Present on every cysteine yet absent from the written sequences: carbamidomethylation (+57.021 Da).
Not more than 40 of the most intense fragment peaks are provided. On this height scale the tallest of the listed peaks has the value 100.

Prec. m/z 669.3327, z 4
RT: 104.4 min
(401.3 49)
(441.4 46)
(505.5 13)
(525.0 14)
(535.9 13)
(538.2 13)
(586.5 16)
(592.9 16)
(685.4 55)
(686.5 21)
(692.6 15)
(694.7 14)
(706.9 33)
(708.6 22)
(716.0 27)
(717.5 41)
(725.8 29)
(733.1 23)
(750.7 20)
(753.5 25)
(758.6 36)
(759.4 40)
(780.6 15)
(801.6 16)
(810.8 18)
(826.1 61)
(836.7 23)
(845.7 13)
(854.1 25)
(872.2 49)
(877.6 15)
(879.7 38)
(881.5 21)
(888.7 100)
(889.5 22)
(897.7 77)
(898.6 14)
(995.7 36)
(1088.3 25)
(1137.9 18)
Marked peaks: y3 = 401.3, y8²⁺ = 441.4, b9²⁺ = 535.9, y6 = 685.4, y6 isotope = 686.5, b18³⁺ = 706.9, b12-H2O²⁺ = 708.6, b12²⁺ = 717.5, b13-H2O²⁺ = 801.6, b13²⁺ = 810.8, b14²⁺ = 854.1, y8 = 881.5, b15-H2O²⁺ = 888.7, b15²⁺ = 897.7, b17²⁺ = 995.7, b19²⁺ = 1088.3, b20²⁺ = 1137.9
Top candidate: AEHREYGLNYVTWSSPVQGVPER
Estimated probability: 0.90
Modifications: none; Formula: C119H176N34O37; Mass error: +3.0 ppm; Backbone bonds with an ion: 9 of 22; Source protein: GMP synthase [glutamine-hydrolyzing] (guaA, Q6MLD2); Position in protein: 97-119

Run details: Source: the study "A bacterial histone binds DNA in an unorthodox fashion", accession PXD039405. The sample: organism: Bdellovibrio bacteriovorus; material: cells; extract: sucrose gradient top fraction (soluble cytosolic proteins); method: LTQ Orbitrap Velos, CID, 120 min stepped gradient. Proteins were proteolysed with trypsin. Fragmentation used: CID. Fragments were measured at unit resolution, so match them within 0.5 m/z.